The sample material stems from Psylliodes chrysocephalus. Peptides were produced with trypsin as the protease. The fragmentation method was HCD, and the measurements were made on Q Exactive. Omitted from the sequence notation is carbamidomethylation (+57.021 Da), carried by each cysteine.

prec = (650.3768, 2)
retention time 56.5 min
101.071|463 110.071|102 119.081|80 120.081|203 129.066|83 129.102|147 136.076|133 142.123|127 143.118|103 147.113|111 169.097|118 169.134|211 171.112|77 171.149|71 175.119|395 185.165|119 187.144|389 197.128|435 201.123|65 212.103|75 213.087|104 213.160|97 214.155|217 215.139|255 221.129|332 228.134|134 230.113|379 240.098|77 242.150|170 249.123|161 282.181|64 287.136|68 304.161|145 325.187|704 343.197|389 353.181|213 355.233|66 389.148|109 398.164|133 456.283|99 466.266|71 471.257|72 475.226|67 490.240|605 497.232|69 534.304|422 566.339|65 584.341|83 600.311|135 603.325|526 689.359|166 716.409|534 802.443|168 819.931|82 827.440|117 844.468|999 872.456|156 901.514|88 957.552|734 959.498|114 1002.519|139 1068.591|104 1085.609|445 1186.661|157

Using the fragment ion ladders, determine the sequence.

Precursor m/z 650.3768, charge 2+, neutral mass 1298.739 Da.

y ladder (C-terminus first), start = water + proton (19.018):
y1 175.119: +156.101 = R
y2 304.161: +129.042 = E
y3 490.240: +186.079 = W
y4 603.325: +113.085 = L/I
y5 716.409: +113.084 = L/I
y6 844.468: +128.059 = Q
y7 957.552: +113.084 = L/I
y8 1085.609: +128.057 = Q
y9 1186.661: +101.052 = T
Beyond the last y ion, up to the whole peptide (MH+): 113.09 = L/I

The b ions, taken from the N-terminus, build up from a proton (1.007):
b2 215.139: +214.132 = a gap, perhaps L/I + T
b3 343.197: +128.058 = Q
b4 456.283: +113.086 = L/I
b5 584.341: +128.058 = Q

With a calculated mass of 1298.735 Da, ITQIQLIWER is the matched peptide. Note that the steps do not separate L from I.

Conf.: almost certain
Assigned peaks: 101.071 [imm. Q] | 175.119 [y1] | 187.144 [a2] | 197.128 [b2-H2O] | 212.103 [int(TQ-H2O)] | 214.155 [int(QI-CO)] | 215.139 [b2] | 230.113 [int(TQ)] | 242.150 [int(QI)] | 287.136 [y2-NH3] | 304.161 [y2] | 325.187 [b3-H2O] | 343.197 [b3] | 355.233 [int(IQL)] | 456.283 [b4] | 471.257 [int(TQIQ)] | 490.240 [y3] | 534.304 [y8-H2O²⁺] | 584.341 [b5] | 603.325 [y4] | 716.409 [y5] | 827.440 [y6-NH3] | 844.468 [y6] | 957.552 [y7] | 1068.591 [y8-NH3] | 1085.609 [y8] | 1186.661 [y9]